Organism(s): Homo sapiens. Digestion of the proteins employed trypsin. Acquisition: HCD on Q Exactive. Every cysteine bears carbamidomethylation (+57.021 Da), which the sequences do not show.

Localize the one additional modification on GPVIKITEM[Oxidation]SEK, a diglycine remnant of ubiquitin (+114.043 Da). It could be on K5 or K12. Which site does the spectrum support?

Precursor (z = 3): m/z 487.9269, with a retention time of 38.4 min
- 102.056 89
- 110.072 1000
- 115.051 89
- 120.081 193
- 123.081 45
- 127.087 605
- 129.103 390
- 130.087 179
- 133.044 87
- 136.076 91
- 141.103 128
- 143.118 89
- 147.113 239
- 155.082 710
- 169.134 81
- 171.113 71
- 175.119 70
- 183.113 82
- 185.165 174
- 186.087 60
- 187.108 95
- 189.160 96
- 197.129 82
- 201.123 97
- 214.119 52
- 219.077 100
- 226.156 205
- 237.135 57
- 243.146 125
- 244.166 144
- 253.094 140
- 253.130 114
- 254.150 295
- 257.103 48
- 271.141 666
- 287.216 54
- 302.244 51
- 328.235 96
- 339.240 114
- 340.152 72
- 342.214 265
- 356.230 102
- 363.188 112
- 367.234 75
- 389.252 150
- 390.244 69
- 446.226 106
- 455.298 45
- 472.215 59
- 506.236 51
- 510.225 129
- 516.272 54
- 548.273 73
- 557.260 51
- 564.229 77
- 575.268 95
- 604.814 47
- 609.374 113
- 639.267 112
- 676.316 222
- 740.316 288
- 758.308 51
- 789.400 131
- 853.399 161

Ion evidence (y1 at 147.113, y6 at 740.316 and y7 at 853.399) fits K5, not K12. GPVIK[GG]ITEM[Oxidation]SEK, with K5 as the site.

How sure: firm, 99%
Peak labels: 102.056 is immonium E, 127.087 is a2, 129.103 is y1-H2O, 130.087 is y1-NH3, 147.113 is y1, 155.082 is b2, 226.156 is a3, 254.150 is b3, 339.240 is a4, 363.188 is y3, 367.234 is b4, 446.226 is y4-CH4SO, 455.298 is int. VIK[GG], 510.225 is y4, 516.272 is y8-CH4SO++, 548.273 is y8++, 575.268 is y5-CH4SO, 604.814 is y9++, 609.374 is b5, 639.267 is y5, 676.316 is y6-CH4SO, 740.316 is y6, 789.400 is y7-CH4SO, 853.399 is y7